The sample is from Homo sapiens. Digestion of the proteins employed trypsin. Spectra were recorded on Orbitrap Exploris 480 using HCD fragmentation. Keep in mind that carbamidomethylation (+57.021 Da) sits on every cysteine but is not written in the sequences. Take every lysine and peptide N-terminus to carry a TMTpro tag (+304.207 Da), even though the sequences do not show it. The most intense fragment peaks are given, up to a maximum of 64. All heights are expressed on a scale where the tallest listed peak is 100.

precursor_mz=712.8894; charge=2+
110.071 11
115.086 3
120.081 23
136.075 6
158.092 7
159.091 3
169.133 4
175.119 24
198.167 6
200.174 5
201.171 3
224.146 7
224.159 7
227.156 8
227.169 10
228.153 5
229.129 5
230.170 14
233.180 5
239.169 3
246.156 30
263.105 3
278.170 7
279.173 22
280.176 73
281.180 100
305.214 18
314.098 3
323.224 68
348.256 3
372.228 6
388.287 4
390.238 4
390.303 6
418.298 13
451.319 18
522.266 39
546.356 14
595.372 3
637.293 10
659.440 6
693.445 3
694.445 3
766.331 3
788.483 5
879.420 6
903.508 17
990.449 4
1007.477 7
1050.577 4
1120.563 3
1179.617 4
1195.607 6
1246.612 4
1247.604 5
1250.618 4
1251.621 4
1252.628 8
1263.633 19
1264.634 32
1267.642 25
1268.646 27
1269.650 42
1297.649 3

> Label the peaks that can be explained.
120.081,F immonium
158.092,y1-NH3
175.119,y1
229.129,y2-NH3
246.156,y2
305.214,cleaved tag
390.303,a1
418.298,b1
522.266,y4
546.356,b2
637.293,y5
659.440,b3
766.331,y6
788.483,b4
879.420,y7
903.508,b5
990.449,y8-NH3
1007.477,y8
1050.577,b6
1179.617,b7

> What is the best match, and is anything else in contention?
1. LQIEDFEAR, probability 0.99

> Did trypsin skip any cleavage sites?
There are none.

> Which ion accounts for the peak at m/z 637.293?
Ion: y5. m/z: 637.293. Corresponds to the last 5 residues (DFEAR), charge 1+.

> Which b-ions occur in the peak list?
b1, b2, b3, b4, b5, b6 and b7.

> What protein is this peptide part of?
NADH dehydrogenase [ubiquinone] 1 alpha subcomplex subunit 13 (NDUFA13, Q9P0J0), residues 60 to 68.